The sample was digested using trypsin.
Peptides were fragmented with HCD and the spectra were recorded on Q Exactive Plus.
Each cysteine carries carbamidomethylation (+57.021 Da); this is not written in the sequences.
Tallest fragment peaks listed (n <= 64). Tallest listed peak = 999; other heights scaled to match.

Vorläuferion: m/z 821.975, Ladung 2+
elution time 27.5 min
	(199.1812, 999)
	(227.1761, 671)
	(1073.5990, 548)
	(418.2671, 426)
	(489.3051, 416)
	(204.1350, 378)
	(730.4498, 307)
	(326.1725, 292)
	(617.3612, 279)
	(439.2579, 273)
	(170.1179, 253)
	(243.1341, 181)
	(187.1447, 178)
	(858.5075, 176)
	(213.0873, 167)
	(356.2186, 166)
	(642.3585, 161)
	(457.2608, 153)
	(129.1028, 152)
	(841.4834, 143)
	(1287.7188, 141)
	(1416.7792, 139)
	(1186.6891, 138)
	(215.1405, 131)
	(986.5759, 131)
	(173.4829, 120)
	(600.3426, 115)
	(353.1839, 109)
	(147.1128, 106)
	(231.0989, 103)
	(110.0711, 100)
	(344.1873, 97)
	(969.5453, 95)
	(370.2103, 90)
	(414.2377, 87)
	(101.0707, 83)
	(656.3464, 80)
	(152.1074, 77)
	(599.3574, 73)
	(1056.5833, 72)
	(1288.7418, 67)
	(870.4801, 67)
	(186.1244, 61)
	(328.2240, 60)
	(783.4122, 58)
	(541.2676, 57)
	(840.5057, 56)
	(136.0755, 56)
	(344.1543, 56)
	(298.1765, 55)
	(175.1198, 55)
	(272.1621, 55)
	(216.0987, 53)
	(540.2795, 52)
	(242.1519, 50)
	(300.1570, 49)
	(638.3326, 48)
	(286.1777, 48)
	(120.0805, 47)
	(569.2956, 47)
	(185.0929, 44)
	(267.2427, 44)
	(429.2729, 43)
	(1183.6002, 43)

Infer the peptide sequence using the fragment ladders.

Precursor m/z 821.975, charge 2+, neutral mass 1641.935 Da.

Take water plus a proton (19.018) as the start and read the y series from the C-terminus:
y1 147.1128: +128.0950 = K
y2 204.1350: +57.0222 = G
y? 418.2671: +214.1321 = a gap that fits L/I + T (order open)
y? 489.3051: +71.0380 = A
y? 617.3612: +128.0561 = Q
y? 730.4498: +113.0886 = L/I
y? 858.5075: +128.0577 = Q
y? 986.5759: +128.0684 = Q
y? 1073.5990: +87.0231 = S
y? 1186.6891: +113.0901 = L/I
y? 1287.7188: +101.0297 = T
y? 1416.7792: +129.0604 = E
Between the last y ion and the whole peptide (MH+): 226.16 = tentatively L/I + L/I

The b series is read from the N-terminus and starts from a proton (1.007):
b2 227.1761: +226.1688 = tentatively L/I + L/I
b3 356.2186: +129.0425 = E
b4 457.2608: +101.0422 = T

Putting the steps together: <226.1688>ETLSQQLQA<214.1321>GK. This is not a full sequence. L is written for L/I.

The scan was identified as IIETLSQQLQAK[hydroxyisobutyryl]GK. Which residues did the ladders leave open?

226.1688: II, 226.168 by calculation
214.1321: K[hydroxyisobutyryl], 214.132 by calculation
The whole peptide comes to 1641.930 Da, against 1641.935 measured.

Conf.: strong, 90%
Labelled peaks: immonium Q at 101.07, y1-H2O at 129.10, y1 at 147.11, y2-H2O at 186.12, TL-CO internal at 187.14, a2 at 199.18, y2 at 204.14, ET-H2O internal at 213.09, TL internal at 215.14, SQ internal at 216.10, b2 at 227.18, ET internal at 231.10, QL internal at 242.15, IE internal at 243.13, K[hydroxyisobutyryl]G internal at 272.16, AK[hydroxyisobutyryl] internal at 286.18, a3 at 328.22, b3 at 356.22, QQL internal at 370.21, QAK[hydroxyisobutyryl] internal at 414.24, y3 at 418.27, a4 at 429.27, b4-H2O at 439.26, b4 at 457.26, y4 at 489.31, y5-NH3 at 600.34, y5 at 617.36, y6 at 730.45, y7-NH3 at 841.48, y7 at 858.51, y8-NH3 at 969.55, y8 at 986.58, y9-NH3 at 1056.58, y9 at 1073.60, y10 at 1186.69, y11 at 1287.72, y12 at 1416.78